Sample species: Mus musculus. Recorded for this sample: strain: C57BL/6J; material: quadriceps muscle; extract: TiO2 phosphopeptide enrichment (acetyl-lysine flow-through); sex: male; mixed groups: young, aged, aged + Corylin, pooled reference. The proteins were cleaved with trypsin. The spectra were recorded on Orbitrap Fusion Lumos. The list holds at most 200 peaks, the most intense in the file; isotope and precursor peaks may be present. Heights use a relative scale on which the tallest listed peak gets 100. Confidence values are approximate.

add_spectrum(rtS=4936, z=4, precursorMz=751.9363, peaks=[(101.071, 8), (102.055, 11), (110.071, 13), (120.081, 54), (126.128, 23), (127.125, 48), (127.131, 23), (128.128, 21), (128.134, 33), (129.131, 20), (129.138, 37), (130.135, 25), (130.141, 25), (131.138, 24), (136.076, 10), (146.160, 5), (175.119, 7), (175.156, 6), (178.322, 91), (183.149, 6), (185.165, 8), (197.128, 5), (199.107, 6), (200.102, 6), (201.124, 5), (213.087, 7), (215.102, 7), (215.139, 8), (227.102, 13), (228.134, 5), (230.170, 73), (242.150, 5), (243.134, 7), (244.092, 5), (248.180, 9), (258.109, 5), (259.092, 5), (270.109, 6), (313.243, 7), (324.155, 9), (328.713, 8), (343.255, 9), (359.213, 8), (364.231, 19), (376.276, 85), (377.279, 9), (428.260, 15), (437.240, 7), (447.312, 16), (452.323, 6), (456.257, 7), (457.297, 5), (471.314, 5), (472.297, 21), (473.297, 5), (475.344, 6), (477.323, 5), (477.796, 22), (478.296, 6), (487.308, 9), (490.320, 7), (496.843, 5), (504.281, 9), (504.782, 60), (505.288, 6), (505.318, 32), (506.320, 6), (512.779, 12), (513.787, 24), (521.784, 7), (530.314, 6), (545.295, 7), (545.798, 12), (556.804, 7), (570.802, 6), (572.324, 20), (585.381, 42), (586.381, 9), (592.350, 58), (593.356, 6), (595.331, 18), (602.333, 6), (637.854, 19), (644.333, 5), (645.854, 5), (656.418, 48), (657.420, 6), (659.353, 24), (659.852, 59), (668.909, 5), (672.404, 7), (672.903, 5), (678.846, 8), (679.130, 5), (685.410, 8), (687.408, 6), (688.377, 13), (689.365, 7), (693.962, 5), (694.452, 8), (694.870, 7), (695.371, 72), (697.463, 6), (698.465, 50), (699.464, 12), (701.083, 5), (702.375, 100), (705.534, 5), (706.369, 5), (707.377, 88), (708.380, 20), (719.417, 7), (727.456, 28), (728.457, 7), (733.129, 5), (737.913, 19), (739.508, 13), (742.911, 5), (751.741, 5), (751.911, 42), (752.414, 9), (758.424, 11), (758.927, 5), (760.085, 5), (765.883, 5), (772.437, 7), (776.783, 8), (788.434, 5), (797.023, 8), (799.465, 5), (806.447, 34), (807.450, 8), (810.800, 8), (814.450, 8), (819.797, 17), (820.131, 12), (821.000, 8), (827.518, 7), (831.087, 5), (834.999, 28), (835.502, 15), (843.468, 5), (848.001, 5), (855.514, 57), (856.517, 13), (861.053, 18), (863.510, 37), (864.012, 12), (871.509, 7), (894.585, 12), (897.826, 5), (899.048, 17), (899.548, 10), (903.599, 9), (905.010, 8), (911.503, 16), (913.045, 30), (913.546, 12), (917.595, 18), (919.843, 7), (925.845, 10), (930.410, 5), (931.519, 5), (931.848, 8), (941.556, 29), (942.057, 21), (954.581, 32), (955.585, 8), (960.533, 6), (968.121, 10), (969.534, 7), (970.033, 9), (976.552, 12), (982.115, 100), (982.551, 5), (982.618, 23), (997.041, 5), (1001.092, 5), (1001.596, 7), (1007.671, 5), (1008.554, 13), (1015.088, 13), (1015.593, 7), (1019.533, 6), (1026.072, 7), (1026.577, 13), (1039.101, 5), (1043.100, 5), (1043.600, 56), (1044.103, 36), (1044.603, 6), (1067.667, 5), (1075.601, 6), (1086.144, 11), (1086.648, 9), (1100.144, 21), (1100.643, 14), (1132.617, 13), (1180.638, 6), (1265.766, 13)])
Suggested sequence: (tmt)-LELAAQVLEDK(tmt)GVGFGLVDSEK(tmt) (very high, 99%)
Monoisotopic mass: 3003.7101 Da
Precursor error: +2.0 ppm
Share of listed intensity explained: 50%
Backbone bonds with an ion: 20 of 21
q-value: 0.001
Species: Mus musculus
Observed mass: 3003.716 Da
Labelled peaks:
101.071: imm(Q)
102.055: imm(E)
120.081: imm(F)
126.128: reporter ion
127.125: reporter ion
127.131: reporter ion
128.128: reporter ion
128.134: reporter ion
129.131: reporter ion
129.138: reporter ion
130.135: reporter ion
130.141: reporter ion
131.138: reporter ion
200.102: internal AQ
215.102: internal VD
215.139: internal EL-CO
228.134: internal QV
230.170: whole tag
243.134: internal EL
343.255: b1
376.276: y1
377.279: y1 13C
472.297: b2
473.297: b2 13C
487.308: y2-H2O
505.318: y2
506.320: y2 13C
530.314: internal DK(tmt)G
585.381: b3
586.381: b3 13C
592.350: y3
593.356: y3 13C
602.333: internal EDK(tmt)
656.418: b4
657.420: b4 13C
659.353: internal EDK(tmt)G
689.365: y4-H2O
699.464: a5
707.377: y4
708.380: y4 13C
727.456: b5
728.457: b5 13C
788.434: y5-H2O
806.447: y5
807.450: y5 13C
827.518: a6
834.999: b11(2+)
835.502: b11(2+) 13C
855.514: b6
856.517: b6 13C
863.510: b12(2+)
864.012: b12(2+) 13C
905.010: y13(2+)
913.045: b13(2+)
913.546: b13(2+) 13C
941.556: b14(2+)
942.057: b14(2+) 13C
954.581: b7
955.585: b7 13C
960.533: y14-H2O(2+)
969.534: y14(2+)
970.033: y14(2+) 13C
976.552: y7
1015.088: b15(2+)
1015.593: b15(2+) 13C
1026.072: y15(2+)
1026.577: y15(2+) 13C
1043.600: b16(2+)
1044.103: b16(2+) 13C
1044.603: b16(2+) 13C2
1067.667: b8
1075.601: y16(2+)
1100.144: b17(2+)
1100.643: b17(2+) 13C
1180.638: y9